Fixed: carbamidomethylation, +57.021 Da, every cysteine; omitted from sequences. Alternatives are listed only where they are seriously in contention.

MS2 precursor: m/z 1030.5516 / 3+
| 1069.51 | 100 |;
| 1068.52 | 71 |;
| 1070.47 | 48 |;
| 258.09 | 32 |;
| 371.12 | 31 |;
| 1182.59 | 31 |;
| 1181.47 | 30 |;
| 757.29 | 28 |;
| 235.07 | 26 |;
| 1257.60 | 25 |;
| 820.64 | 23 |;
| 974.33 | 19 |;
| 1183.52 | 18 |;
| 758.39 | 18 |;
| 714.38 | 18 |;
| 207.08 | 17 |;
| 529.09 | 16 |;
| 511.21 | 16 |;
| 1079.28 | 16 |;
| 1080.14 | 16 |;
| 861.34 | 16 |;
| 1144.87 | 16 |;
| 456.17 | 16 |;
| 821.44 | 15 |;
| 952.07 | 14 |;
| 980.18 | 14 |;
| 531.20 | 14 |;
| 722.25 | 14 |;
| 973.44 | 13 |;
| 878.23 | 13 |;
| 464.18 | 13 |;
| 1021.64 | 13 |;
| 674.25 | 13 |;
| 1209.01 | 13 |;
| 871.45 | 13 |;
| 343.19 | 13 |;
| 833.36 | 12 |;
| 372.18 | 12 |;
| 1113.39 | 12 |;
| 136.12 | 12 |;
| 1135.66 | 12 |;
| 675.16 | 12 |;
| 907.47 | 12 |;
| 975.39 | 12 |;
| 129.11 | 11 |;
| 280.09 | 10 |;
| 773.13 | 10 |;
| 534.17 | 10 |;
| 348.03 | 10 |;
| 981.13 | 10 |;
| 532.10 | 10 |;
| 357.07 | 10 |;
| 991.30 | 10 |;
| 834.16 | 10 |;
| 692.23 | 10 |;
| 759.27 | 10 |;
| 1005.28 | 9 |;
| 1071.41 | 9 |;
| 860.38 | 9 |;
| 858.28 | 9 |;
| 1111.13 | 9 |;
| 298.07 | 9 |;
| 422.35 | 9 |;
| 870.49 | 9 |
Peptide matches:
- AYIDNPGAMVVFATPGMLHAGLSLQIFKK (prob. 90%)
Modified residues: none
Formula: C143H225N35O37S2
From protein: Integrator complex subunit 11 (IntS11, Q9VAH9)
Organism: Drosophila melanogaster
Observed mass: 3088.633 Da
Residues the ladder does not order: A1-Y2, D4-N5, G7-A8, F12-A13, P15-I26, F27-K29
Assignments:
| 1069.51 | 100 | = unassigned;
| 1068.52 | 71 | = unassigned;
| 1070.47 | 48 | = unassigned;
| 258.09 | 32 | = y2-NH3;
| 371.12 | 31 | = unassigned;
| 1182.59 | 31 | = unassigned;
| 1181.47 | 30 | = unassigned;
| 757.29 | 28 | = unassigned;
| 235.07 | 26 | = b2;
| 1257.60 | 25 | = y24++;
| 820.64 | 23 | = y15++;
| 974.33 | 19 | = unassigned;
| 1183.52 | 18 | = unassigned;
| 758.39 | 18 | = unassigned;
| 714.38 | 18 | = unassigned;
| 207.08 | 17 | = a2;
| 529.09 | 16 | = unassigned;
| 511.21 | 16 | = unassigned;
| 1079.28 | 16 | = y20++;
| 1080.14 | 16 | = unassigned;
| 861.34 | 16 | = unassigned;
| 1144.87 | 16 | = y21++;
| 456.17 | 16 | = unassigned;
| 821.44 | 15 | = unassigned;
| 952.07 | 14 | = unassigned;
| 980.18 | 14 | = y18++;
| 531.20 | 14 | = unassigned;
| 722.25 | 14 | = unassigned;
| 973.44 | 13 | = unassigned;
| 878.23 | 13 | = unassigned;
| 464.18 | 13 | = unassigned;
| 1021.64 | 13 | = unassigned;
| 674.25 | 13 | = b6;
| 1209.01 | 13 | = y23++;
| 871.45 | 13 | = y16++;
| 343.19 | 13 | = unassigned;
| 833.36 | 12 | = unassigned;
| 372.18 | 12 | = unassigned;
| 1113.39 | 12 | = unassigned;
| 136.12 | 12 | = immonium Y;
| 1135.66 | 12 | = unassigned;
| 675.16 | 12 | = unassigned;
| 907.47 | 12 | = unassigned;
| 975.39 | 12 | = unassigned;
| 129.11 | 11 | = y1-H2O;
| 280.09 | 10 | = unassigned;
| 773.13 | 10 | = unassigned;
| 534.17 | 10 | = unassigned;
| 348.03 | 10 | = b3;
| 981.13 | 10 | = unassigned;
| 532.10 | 10 | = unassigned;
| 357.07 | 10 | = unassigned;
| 991.30 | 10 | = unassigned;
| 834.16 | 10 | = unassigned;
| 692.23 | 10 | = unassigned;
| 759.27 | 10 | = unassigned;
| 1005.28 | 9 | = unassigned;
| 1071.41 | 9 | = unassigned;
| 860.38 | 9 | = unassigned;
| 858.28 | 9 | = unassigned;
| 1111.13 | 9 | = unassigned;
| 298.07 | 9 | = unassigned;
| 422.35 | 9 | = y3;
| 870.49 | 9 | = unassigned

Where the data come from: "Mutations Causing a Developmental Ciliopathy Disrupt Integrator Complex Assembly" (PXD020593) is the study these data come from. Species listed for the study: Drosophila melanogaster and Homo sapiens. The digestion used trypsin. Note that the instrument was Orbitrap Fusion. Fragments were measured at unit resolution, so match them within 0.5 m/z.